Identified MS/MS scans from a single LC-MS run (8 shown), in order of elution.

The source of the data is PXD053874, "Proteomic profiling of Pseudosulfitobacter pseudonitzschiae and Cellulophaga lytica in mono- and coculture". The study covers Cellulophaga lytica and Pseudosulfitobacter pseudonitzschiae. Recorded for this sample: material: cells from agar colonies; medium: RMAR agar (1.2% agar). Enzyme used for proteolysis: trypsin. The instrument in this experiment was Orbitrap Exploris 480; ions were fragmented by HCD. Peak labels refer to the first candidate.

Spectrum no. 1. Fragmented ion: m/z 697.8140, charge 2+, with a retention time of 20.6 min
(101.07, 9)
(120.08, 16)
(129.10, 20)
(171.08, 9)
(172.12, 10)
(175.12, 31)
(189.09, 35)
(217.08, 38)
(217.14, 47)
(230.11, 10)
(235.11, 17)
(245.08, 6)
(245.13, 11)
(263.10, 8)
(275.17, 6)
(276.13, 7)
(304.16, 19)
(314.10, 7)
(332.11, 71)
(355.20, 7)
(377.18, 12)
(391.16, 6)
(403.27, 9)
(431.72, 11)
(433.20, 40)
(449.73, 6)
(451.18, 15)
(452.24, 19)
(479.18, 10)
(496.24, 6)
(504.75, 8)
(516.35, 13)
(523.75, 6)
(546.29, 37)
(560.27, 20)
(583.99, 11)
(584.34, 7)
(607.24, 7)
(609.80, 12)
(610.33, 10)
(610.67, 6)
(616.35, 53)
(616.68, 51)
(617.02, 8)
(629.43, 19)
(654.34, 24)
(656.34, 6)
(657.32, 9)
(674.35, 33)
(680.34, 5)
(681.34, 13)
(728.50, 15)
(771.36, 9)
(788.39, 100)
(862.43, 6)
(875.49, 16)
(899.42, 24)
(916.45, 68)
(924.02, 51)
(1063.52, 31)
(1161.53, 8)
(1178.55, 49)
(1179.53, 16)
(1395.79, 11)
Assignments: y(1) +R 175.12, y(2) +E 304.16, y(3) +E 433.20, y(4) +I 546.29, y(5) +Q 674.35, y(6) +N 788.39, y(7) +Q 916.45, y(8) +F 1063.52, y(9) +D 1178.55, b(2) +SE 217.08, b(3) +D 332.11, b(4) +F 479.18, b(5) +Q 607.24, y(5)-H2O 656.34, y(5)-NH3 657.32, y(6)-NH3 771.36, y(7)-NH3 899.42, y(7)-H2O^2 449.73, y(8)-NH3^2 523.75, y(9)-NH3 1161.53, b(3)-H2O 314.10, a(2) 189.09, a(4) 451.18, int DF-CO 235.11, int ED 245.08, int DF 263.10, int FQ 276.13, int DFQ 391.16, Q immonium 101.07, F immonium 120.08
Putative peptide: SEDFQNQIEER [firm, 99%]
Modifications: none; Elemental formula: C57H87N17O24; Calculated monoisotopic mass: 1393.6110 Da; Error: +1.8 ppm; Order not fixed by the main ion series: S1-E2
Probably mixed in: MLPPKEPPTDEQVILKQK [z=3] - b(2) 245.13, y(2) 275.17, y(3) 403.27, y(5) 629.43, y(6) 728.50, y(12) 1395.79

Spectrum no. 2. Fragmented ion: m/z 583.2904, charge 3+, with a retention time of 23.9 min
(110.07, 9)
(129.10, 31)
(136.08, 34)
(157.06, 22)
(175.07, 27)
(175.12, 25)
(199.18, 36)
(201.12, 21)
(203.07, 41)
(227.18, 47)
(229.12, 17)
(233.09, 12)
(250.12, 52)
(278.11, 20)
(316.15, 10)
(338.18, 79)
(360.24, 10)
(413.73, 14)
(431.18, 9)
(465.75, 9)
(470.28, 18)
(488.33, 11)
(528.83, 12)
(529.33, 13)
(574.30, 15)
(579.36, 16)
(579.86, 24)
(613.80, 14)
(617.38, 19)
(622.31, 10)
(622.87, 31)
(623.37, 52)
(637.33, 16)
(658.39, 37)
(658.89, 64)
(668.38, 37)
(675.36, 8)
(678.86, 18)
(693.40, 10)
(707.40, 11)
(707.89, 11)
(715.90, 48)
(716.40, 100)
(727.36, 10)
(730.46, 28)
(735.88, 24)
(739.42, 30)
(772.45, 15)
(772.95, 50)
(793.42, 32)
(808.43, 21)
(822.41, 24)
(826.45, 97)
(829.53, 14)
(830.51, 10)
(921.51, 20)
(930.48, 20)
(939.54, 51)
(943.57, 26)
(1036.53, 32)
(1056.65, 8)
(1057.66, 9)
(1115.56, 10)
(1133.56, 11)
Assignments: y(1) +R 175.12, y(2) +Y 338.18, y(5) +AID 637.33, y(7) +GV 793.42, y(8) +H 930.48, y(8)^2 465.75, y(10) +NA 1115.56, y(11)^2 +Q 622.31, y(12)^2 +L 678.86, y(13)^2 +N 735.88, b(2) +NY 278.11, y(11)-NH3^2 613.80, y(13)-NH3^2 727.36, a(2) 250.12, H immonium 110.07, Y immonium 136.08
Putative peptide: NYNLQNAHGVAIDYR [firm, 99%]
Modifications: none; Elemental formula: C76H114N24O24; Calculated monoisotopic mass: 1746.8438 Da; Error: +3.2 ppm; Order not fixed by the main ion series: N1-Y2, N6-A7, G9-V10, A11-D13
Probably mixed in: LLISAGTVHVR [z=2] - b(2) 227.18, y(6) 668.38, y(7) 739.42, y(8) 826.45, y(9) 939.54

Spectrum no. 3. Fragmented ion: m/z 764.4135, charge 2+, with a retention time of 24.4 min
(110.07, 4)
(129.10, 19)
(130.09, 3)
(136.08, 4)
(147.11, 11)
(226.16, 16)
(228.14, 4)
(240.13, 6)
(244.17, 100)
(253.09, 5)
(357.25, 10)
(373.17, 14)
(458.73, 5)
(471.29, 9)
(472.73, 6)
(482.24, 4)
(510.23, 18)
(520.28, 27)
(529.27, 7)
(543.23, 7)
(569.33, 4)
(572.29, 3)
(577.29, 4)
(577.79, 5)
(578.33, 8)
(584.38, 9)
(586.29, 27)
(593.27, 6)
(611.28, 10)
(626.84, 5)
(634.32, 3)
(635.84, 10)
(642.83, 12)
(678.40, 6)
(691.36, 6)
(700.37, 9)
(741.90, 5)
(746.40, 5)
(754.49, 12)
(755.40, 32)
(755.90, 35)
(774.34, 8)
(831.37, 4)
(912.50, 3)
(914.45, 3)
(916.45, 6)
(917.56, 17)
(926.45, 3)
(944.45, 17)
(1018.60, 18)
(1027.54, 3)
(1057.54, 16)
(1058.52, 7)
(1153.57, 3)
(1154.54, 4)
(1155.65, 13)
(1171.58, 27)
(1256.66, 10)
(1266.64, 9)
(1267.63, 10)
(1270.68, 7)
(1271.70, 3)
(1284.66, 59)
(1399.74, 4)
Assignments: y(1) +K 147.11, y(2) +P 244.17, y(3) +L 357.25, y(4) +N 471.29, y(5) +I 584.38, y(7) +GI 754.49, y(8) +Y 917.56, y(9) +T 1018.60, y(10) +H 1155.65, y(10)^2 578.33, y(11) +D 1270.68, y(11)^2 635.84, y(12) +E 1399.74, y(12)^2 700.37, b(3) +KED 373.17, b(4) +H 510.23, b(5) +T 611.28, b(6) +Y 774.34, b(7) +G 831.37, b(8) +I 944.45, b(8)^2 472.73, b(9) +I 1057.54, b(9)^2 529.27, b(10) +N 1171.58, b(10)^2 586.29, b(11) +L 1284.66, b(11)^2 642.83, b(12)^2 +P 691.36, y(1)-H2O 129.10, y(1)-NH3 130.09, y(2)-H2O 226.16, y(10)-H2O^2 569.33, y(11)-H2O^2 626.84, b(2)-H2O 240.13, b(5)-H2O 593.27, b(8)-H2O 926.45, b(10)-H2O 1153.57, b(10)-NH3 1154.54, b(10)-H2O^2 577.29, b(11)-H2O 1266.64, b(11)-NH3 1267.63, b(11)-NH3^2 634.32, a(8) 916.45, a(11) 1256.66, parent-H2O^2 755.40, parent-NH3^2 755.90, int IN 228.14, int DH 253.09, H immonium 110.07, Y immonium 136.08, b(10)-H2O^2 isotope 577.79
Putative peptide: KEDHTYGIINLPK [firm, 99%]
Modifications: none; Elemental formula: C69H110N18O21; Calculated monoisotopic mass: 1526.8093 Da; Error: +2.1 ppm; Order not fixed by the main ion series: none

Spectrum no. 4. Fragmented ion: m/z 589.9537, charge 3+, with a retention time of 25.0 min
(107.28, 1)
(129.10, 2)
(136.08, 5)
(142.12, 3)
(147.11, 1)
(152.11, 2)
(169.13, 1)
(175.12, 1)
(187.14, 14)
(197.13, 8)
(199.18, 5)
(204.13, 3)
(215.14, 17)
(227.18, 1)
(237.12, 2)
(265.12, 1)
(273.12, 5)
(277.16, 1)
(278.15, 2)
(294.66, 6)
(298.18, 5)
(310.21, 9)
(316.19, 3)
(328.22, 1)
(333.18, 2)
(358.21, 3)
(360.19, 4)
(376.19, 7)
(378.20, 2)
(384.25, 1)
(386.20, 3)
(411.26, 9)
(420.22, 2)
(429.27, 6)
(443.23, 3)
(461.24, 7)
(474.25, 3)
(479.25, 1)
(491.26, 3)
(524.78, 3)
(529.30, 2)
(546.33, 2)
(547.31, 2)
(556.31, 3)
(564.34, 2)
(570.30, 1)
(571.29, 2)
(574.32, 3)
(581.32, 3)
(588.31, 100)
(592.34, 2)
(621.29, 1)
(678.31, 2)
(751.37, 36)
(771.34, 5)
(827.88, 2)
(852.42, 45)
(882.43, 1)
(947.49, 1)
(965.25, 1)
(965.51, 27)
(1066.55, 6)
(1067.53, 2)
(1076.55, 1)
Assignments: y(1) +K 147.11, y(2) +M 278.15, y(7) 882.43, y(9) +GQ 1067.53, y(10)^2 +C[+71.0371] 621.29, y(11)^2 +N 678.31, y(13)^2 +AD 771.34, y(14)^2 +L 827.88, b(2) +IL 227.18, y(1)-H2O 129.10, y(3)-NH3 360.19, a(2) 199.18
Putative peptide: ILADNC[+71.0371]GQDFDKVMK [good, 90%]
Probably mixed in: LTLTYPASTGR [z=2] - y(1) 175.12, b(2) 215.14, b(3) 328.22, y(4) 420.22, b(4) 429.27, y(5) 491.26, y(6) 588.31, b(5) 592.34, y(7) 751.37, y(8) 852.42, y(9) 965.51

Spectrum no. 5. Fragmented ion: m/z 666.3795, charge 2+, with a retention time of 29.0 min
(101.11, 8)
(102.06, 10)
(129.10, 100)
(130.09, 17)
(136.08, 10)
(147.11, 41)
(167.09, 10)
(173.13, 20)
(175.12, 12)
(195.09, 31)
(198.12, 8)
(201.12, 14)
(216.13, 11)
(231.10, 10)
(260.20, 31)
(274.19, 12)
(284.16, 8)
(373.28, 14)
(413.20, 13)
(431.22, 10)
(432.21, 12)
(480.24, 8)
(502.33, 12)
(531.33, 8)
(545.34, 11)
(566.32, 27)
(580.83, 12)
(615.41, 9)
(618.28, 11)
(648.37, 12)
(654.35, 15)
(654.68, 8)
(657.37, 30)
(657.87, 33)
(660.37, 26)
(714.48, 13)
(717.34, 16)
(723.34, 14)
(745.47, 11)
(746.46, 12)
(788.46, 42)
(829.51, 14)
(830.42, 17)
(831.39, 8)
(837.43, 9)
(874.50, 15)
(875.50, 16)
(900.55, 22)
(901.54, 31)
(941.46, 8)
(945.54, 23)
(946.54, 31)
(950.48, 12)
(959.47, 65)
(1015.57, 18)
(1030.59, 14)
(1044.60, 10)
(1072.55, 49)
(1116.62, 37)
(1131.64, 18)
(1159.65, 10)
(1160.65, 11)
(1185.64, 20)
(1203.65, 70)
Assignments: y(1) +K 147.11, y(2) +I 260.20, y(3) +I 373.28, y(4) +E 502.33, y(5) +L 615.41, y(6) +V 714.48, y(7) +D 829.51, y(8) +A 900.55, y(9) +D 1015.57, y(10) +T 1116.62, y(11) +S 1203.65, b(2) +KS 216.13, b(4) +TD 432.21, b(6) +AD 618.28, b(7) +V 717.34, b(8) +L 830.42, b(9) +E 959.47, b(9)^2 480.24, b(10) +I 1072.55, b(11) +I 1185.64, y(1)-H2O 129.10, y(1)-NH3 130.09, b(2)-H2O 198.12, b(9)-H2O 941.46, a(1) 101.11, parent-H2O^2 657.37, parent-NH3^2 657.87, E immonium 102.06
Putative peptide: KSTDADVLEIIK [firm, 99%]
Modifications: none; Elemental formula: C58H102N14O21; Calculated monoisotopic mass: 1330.7344 Da; Error: +7.5 ppm; Order not fixed by the main ion series: none
Probably mixed in: GHGQITEINVAETLKEVR [z=3] - y(1) 175.12, b(2) 195.09, y(2) 274.19, y(4) 531.33, b(7) 723.34, y(7) 874.50, y(8) 945.54

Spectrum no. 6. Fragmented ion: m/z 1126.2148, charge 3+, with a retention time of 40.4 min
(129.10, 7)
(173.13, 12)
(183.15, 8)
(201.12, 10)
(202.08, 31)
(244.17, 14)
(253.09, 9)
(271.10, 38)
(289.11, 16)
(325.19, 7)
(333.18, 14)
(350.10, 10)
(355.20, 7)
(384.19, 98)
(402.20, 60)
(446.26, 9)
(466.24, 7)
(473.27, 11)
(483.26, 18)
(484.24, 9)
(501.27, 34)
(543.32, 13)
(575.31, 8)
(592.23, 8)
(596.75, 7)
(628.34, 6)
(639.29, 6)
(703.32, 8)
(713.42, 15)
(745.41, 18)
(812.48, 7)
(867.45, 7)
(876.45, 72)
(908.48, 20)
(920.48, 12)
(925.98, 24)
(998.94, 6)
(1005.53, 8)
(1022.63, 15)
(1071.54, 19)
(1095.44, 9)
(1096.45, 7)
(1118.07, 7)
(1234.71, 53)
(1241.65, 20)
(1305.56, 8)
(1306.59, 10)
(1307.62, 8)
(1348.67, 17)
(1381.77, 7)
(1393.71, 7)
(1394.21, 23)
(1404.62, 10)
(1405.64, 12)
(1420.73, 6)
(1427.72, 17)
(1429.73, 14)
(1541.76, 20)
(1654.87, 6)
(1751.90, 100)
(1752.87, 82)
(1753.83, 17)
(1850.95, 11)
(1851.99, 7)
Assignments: y(2) +PK 244.17, y(5) +AVE 543.32, y(7) +GI 713.42, y(10) +PVI 1022.63, y(12) +PD 1234.71, y(13) +F 1381.77, b(10) 1095.44, b(11)^2 +P 596.75, b(12) +I 1305.56, b(13) +V 1404.62, y(1)-H2O 129.10, y(3)-H2O 355.20, b(13) isotope 1405.64
Putative peptide: TGDTM[Oxidation]SDEKNPIVLESM[Oxidation]DFPDPVIGIAVEPK [good, 90%]
Modifications: oxidation on M5 and oxidation on M17; Elemental formula: C146H234N34O53S2; Calculated monoisotopic mass: 3375.6102 Da; Error: +3.7 ppm; Order not fixed by the main ion series: T1-N10, L14-D18, P20-D21, P22-I24, G25-I26, A27-E29, P30-K31

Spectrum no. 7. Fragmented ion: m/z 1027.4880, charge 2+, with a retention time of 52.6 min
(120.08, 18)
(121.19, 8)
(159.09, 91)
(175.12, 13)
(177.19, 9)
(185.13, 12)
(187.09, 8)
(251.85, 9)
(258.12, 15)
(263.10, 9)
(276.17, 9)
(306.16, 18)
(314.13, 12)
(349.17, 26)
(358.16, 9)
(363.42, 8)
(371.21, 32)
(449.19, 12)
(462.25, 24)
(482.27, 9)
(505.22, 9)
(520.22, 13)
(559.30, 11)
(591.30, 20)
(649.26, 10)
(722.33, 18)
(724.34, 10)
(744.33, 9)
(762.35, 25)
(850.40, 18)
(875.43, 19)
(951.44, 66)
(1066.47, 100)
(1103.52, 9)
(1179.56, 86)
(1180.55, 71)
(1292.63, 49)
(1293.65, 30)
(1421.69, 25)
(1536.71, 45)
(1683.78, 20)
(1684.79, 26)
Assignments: y(1) +R 175.12, y(2) +C[+71.0371] 349.17, y(3) +I 462.25, y(4) +E 591.30, y(5) +M 722.33, y(6) +Q 850.40, y(7) +T 951.44, y(8) +D 1066.47, y(9) +L 1179.56, y(10) +L 1292.63, y(11) +E 1421.69, y(12) +D 1536.71, y(13) +F 1683.78, b(2) +IA 185.13, b(3) +W 371.21, b(6) +FDE 762.35, b(7) +L 875.43, b(6)-H2O 744.33, int AW 258.12, int FD 263.10, int WFD 449.19, int AWFD 520.22, F immonium 120.08, W immonium 159.09, y(13) isotope 1684.79
Putative peptide: IAWFDELLDTQMEIC[+71.0371]R [good, 90%]

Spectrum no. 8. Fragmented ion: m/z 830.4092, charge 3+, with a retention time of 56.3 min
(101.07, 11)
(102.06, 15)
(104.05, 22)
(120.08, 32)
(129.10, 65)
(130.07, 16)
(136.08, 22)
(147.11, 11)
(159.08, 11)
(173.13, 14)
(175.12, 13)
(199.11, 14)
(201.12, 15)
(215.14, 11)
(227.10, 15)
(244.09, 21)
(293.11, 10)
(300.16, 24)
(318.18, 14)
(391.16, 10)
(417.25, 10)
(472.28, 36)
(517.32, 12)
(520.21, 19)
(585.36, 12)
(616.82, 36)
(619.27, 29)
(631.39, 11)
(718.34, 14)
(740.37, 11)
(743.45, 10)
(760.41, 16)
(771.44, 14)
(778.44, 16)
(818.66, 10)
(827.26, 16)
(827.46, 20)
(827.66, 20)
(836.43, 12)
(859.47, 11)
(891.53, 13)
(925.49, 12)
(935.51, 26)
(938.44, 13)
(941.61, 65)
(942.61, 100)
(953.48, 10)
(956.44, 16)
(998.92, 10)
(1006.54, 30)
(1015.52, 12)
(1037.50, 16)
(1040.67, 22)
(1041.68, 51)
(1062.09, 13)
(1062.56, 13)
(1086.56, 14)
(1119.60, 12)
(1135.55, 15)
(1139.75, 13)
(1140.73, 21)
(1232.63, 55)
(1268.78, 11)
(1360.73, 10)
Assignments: y(1) +K 147.11, y(4) +WLA 517.32, y(6) +NE 760.41, y(7) +V 859.47, y(8) +F 1006.54, y(10) +PE 1232.63, y(10)^2 616.82, b(2) +TG 159.08, b(7) 740.37, b(9) +ES 956.44, y(1)-H2O 129.10, y(2)-NH3 201.12, b(9)-H2O 938.44, b(10)-H2O 1037.50, E immonium 102.06, M immonium 104.05, F immonium 120.08, Y immonium 136.08
Putative peptide: TGAYTFVESVMAPEFVNEWLAK [good, 90%]
Modifications: none; Elemental formula: C116H169N25O34S; Calculated monoisotopic mass: 2488.1984 Da; Error: +2.9 ppm; Order not fixed by the main ion series: T1-G2, A3-V7, E8-S9, V10-A12, P13-E14, N17-E18, W19-A21